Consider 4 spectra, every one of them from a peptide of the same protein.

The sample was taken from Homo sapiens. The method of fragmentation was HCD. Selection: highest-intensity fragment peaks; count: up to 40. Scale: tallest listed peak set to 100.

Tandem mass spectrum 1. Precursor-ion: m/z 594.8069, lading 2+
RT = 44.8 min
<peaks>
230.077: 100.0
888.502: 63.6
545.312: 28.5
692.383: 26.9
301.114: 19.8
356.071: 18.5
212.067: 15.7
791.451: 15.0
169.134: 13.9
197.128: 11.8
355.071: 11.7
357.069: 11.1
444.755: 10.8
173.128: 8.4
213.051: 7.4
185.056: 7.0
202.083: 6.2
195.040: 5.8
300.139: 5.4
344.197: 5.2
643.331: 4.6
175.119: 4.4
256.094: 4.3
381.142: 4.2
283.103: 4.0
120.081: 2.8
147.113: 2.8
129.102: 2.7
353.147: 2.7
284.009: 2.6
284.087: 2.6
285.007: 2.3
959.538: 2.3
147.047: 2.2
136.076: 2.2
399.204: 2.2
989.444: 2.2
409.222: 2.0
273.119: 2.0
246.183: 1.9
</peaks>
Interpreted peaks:
b2: 230.077
y8: 888.502
y5: 545.312
y6: 692.383
b3: 301.114
b2-H2O: 212.067
y7: 791.451
int(PV-CO): 169.134
int(PV): 197.128
y8²⁺: 444.755
b2-NH3: 213.051
a2: 202.083
int(PMA): 300.139
int(PVF): 344.197
int(PVFPMA): 643.331
b4-NH3: 381.142
b3-H2O: 283.103
immonium F: 120.081
y1: 147.113
y1-H2O: 129.102
b3-NH3: 284.087
y9: 959.538
int(PMAV): 399.204
a3: 273.119
y2: 246.183
Candidates: {"DNAPVFPMAVK": "very strong"}

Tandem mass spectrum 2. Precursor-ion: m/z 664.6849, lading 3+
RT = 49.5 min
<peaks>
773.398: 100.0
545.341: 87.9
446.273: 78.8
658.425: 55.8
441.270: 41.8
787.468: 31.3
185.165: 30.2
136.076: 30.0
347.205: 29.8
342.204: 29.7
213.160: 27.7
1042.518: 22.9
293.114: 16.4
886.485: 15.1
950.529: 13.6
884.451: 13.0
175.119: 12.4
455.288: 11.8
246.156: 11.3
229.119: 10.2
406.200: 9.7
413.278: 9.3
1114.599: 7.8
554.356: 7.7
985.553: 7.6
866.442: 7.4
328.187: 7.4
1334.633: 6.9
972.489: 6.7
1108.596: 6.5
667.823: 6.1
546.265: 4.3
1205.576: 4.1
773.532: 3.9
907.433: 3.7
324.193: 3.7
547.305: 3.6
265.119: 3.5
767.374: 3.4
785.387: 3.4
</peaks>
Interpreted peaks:
y5: 545.341
y4: 446.273
y6: 658.425
int(ELVV): 441.270
y7: 787.468
int(LV-CO): 185.165
immonium Y: 136.076
y3: 347.205
int(ELV): 342.204
int(LV): 213.160
b10: 1042.518
int(YE): 293.114
y8: 950.529
b8: 884.451
y1: 175.119
y2: 246.156
int(LD): 229.119
int(YEL): 406.200
int(LVVT): 413.278
b8-H2O: 866.442
b12: 1334.633
y10: 1108.596
b11: 1205.576
int(ELV-H2O): 324.193
int(YE-CO): 265.119
b7-H2O: 767.374
b7: 785.387
Candidates: {"SPLDRESVSAYELVVTAR": "very strong"}

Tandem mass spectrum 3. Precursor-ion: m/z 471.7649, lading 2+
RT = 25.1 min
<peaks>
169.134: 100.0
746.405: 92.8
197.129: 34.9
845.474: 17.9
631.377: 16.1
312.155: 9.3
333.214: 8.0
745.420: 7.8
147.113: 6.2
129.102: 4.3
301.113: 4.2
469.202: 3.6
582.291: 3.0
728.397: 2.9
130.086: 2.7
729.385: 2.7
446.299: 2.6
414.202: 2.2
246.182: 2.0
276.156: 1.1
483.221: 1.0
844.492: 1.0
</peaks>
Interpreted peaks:
a2: 169.134
y7: 746.405
b2: 197.129
y8: 845.474
y6: 631.377
b3: 312.155
y3: 333.214
y1: 147.113
y1-H2O: 129.102
int(N(+0.98)GQ): 301.113
y7-H2O: 728.397
y1-NH3: 130.086
y7-NH3: 729.385
y4: 446.299
int(N(+0.98)GQI): 414.202
y2: 246.182
Candidates: {"PVN(+0.98)GQISVK": "very strong"}

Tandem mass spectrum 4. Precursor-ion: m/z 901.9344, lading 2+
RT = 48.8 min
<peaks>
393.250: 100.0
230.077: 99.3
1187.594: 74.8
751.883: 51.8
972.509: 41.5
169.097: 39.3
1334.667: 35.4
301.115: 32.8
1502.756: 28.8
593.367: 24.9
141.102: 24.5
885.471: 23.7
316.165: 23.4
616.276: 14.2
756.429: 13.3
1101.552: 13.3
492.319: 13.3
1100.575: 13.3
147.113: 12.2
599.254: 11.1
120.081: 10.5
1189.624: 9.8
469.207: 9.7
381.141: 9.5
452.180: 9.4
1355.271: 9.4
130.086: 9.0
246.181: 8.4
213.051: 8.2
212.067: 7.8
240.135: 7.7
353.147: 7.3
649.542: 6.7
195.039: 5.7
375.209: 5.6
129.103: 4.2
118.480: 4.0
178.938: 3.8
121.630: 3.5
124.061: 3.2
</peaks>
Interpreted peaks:
y3: 393.250
b2: 230.077
y10: 1187.594
y13²⁺: 751.883
y8: 972.509
int(AP): 169.097
y11: 1334.667
b3: 301.115
y13: 1502.756
y5: 593.367
int(AP-CO): 141.102
y7: 885.471
int(PAF): 316.165
b6: 616.276
y6: 756.429
y4: 492.319
y9: 1100.575
y1: 147.113
immonium F: 120.081
b5: 469.207
b4-NH3: 381.141
b5-NH3: 452.180
y1-NH3: 130.086
y2: 246.181
b2-NH3: 213.051
b2-H2O: 212.067
int(APA): 240.135
y1-H2O: 129.103
Candidates: {"DNAPAFSQSEYTVFVK": "very strong"}

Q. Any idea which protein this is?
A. Protocadherin alpha-3 (PCDHA3, Q9Y5H8).

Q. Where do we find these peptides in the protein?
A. DNAPVFPMAVK (128-138), PVNGQISVK (297-305), SPLDRESVSAYELVVTAR (411-428), DNAPAFSQSEYTVFVK (450-465).

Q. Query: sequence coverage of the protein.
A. 54 of its 950 residues (6%).